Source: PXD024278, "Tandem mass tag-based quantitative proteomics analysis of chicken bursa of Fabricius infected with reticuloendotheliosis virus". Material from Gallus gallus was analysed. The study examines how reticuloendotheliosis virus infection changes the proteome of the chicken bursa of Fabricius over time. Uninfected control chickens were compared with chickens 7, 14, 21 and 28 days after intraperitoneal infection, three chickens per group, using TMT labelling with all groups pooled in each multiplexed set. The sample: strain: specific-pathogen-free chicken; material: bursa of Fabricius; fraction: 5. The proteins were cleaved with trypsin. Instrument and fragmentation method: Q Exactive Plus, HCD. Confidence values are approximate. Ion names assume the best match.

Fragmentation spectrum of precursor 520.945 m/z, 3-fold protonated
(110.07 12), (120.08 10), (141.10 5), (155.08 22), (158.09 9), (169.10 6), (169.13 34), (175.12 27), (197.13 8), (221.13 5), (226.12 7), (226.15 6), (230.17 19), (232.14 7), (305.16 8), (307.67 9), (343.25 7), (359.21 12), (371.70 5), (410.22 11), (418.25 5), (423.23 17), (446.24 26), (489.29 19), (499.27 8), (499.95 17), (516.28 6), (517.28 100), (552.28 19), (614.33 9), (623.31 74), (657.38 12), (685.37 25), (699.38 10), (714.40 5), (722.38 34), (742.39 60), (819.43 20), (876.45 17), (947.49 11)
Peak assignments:
| m/z | ion |
|---|---|
| 175.12 | y1 |
| 423.23 | y3 |
| 552.28 | y4 |
| 623.31 | y5 |
| 722.38 | y6 |
| 819.43 | y7 |
| 410.22 | y7++ |
| 876.45 | y8 |
| 947.49 | y9 |
| 359.21 | b1 |
| 446.24 | b2 |
| 517.28 | b3 |
| 614.33 | b4 |
| 685.37 | b5 |
| 742.39 | b6 |
| 158.09 | y1-NH3 |
| 305.16 | y2-NH3 |
| 499.27 | b3-H2O |
| 418.25 | a2 |
| 489.29 | a3 |
| 657.38 | a5 |
| 714.40 | a6 |
| 141.10 | internal AP-CO |
| 155.08 | internal GP |
| 169.10 | internal AP |
| 169.13 | internal PV-CO |
| 197.13 | internal PV |
| 226.12 | internal PAG |
| 120.08 | immonium F |
| 230.17 | whole tag |
Ranked matches: {"[TMT6plex]-ESAPAGPVAETFR": "very high"}
PTMs: a TMT 6/10/11-plex tag on the N-terminus
Chemical formula: C66[13C]4H110N17[15N]O22
Intensity explained: 88%
Bonds covered: 11 of 12
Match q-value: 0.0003
Species: Gallus gallus
Observed mass: 1559.813 Da
Residues whose order the peaks leave open: T11-F12